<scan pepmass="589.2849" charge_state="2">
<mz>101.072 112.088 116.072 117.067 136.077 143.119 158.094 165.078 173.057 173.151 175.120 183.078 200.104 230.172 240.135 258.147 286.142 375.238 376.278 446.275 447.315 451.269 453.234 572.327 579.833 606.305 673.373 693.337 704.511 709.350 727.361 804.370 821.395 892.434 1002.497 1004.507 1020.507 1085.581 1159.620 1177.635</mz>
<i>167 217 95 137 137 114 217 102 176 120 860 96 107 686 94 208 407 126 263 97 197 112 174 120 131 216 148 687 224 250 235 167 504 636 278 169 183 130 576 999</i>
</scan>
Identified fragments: imm. Q = 101.072; imm. R-NH3 = 112.088; y1-NH3 = 158.094; b2 = 173.057; y1 = 175.120; int(AQ) = 200.104; a3 = 258.147; b3 = 286.142; y3 = 375.238; y4 = 446.275; y5 = 606.305; y6 = 693.337; y7-NH3 = 804.370; y7 = 821.395; y8 = 892.434
Proposed sequence: DGLAQSC(cam)ATVR (secure)
PTMs: carbamidomethylation on C7; Elemental formula: C46H80N16O18S; Error: -0.4 ppm; Matched intensity: 45%; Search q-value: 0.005; From protein: Uncharacterized protein (H16_A0992, Q0KCY6); Measured neutral mass: 1176.555 Da; Stretches of unproven order: D1-G2, T9-V10

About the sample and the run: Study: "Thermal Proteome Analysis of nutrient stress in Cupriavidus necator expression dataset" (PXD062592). The origin of the sample is Cupriavidus necator H16. Proteins were proteolysed with trypsin. Acquisition instrument: Q Exactive. Processing: isotope clusters collapsed and converted to charge 1; other peaks left as measured.